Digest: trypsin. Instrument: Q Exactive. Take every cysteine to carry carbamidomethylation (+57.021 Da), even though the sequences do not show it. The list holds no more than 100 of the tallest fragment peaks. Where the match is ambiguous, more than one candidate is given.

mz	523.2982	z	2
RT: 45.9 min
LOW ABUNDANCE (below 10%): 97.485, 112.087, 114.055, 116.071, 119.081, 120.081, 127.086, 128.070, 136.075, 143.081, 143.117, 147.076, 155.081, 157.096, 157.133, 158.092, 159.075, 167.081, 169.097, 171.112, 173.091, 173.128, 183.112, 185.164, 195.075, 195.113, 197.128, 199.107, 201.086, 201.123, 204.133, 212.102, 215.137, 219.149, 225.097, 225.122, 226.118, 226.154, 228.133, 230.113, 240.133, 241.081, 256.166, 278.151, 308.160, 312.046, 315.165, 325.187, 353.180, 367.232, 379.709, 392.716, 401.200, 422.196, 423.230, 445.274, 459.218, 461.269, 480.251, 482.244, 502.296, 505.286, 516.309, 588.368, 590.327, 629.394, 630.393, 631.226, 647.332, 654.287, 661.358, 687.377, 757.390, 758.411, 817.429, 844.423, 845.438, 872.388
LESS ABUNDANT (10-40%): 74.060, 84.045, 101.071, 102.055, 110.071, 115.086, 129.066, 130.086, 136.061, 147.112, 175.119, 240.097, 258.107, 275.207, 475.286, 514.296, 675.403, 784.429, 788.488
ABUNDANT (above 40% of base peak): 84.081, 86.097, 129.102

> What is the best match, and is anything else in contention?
{"EQISLAEKK": "99%"}

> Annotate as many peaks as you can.
imm L/I = 86.097 | y1-H2O = 129.102 | imm K-NH3 = 84.081 | y1 = 147.112 | y6 = 675.403 | imm E-H2O = 84.045 | b2-H2O = 240.097 | a1 = 102.055 | imm Q = 101.071 | y1-NH3 = 130.086 | y7 = 788.488 | b2 = 258.107 | y4 = 475.286 | y2 = 275.207 | prec-H2O++ = 514.296 | b3-H2O = 353.180 | y5 = 588.368 | b2-NH3 = 241.081 | a2 = 230.113 | int. SLAE = 401.200

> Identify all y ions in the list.
y1, y2, y4, y5, y6 and y7.